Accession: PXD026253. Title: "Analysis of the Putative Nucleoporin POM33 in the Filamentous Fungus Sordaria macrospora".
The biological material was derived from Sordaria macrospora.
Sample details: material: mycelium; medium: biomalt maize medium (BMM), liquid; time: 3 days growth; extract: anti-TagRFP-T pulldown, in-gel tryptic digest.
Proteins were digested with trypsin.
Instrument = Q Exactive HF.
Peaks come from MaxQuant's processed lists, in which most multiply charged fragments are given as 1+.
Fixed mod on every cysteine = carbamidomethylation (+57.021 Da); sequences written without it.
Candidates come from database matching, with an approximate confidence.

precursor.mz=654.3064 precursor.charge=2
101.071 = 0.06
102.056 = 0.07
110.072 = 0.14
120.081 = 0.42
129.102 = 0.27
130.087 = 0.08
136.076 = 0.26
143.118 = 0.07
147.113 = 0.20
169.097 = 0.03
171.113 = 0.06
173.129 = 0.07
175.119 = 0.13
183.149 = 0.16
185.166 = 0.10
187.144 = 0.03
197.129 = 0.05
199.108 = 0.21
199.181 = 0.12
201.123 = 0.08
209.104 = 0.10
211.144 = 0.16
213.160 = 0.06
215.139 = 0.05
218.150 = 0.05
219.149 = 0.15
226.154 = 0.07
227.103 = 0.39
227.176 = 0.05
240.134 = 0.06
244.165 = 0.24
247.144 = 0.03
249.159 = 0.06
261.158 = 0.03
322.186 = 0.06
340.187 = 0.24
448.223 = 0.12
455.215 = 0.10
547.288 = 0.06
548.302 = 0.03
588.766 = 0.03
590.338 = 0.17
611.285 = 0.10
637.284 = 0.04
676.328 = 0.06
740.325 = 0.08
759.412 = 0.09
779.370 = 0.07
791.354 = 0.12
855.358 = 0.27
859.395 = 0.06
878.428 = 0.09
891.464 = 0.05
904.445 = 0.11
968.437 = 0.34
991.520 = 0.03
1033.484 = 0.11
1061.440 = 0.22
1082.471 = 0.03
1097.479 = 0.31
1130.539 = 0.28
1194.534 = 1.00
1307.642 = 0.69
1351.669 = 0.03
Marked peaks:
  147.11 y1+
  244.17 y2+
  448.22 y4+
  611.29 y5+
  740.33 y6+
  855.36 y7+
  968.44 y8+
  1097.48 y9+
  1194.53 y10+
  211.14 b2+
  340.19 b3+
  129.10 y1-H2O+
  130.09 y1-NH3+
  226.15 y2-H2O+
  547.29 y5-CH4SO+
  676.33 y6-CH4SO+
  791.35 y7-CH4SO+
  904.45 y8-CH4SO+
  1033.48 y9-CH4SO+
  1130.54 y10-CH4SO+
  588.77 y10-H2O++
  183.15 a2+
  455.22 PELD internal
  102.06 E immonium
  136.08 Y immonium
Matches:
1) LPELDEYGM[+15.9949]PK 90%
PTMs: oxidation on M9
Molecular formula: C58H90N12O20S
Theoretical neutral mass: 1306.6115 Da
Intensity explained: 53%
Cleavages seen: 9 of 10
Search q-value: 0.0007
Residues the ladder does not order: G8-M9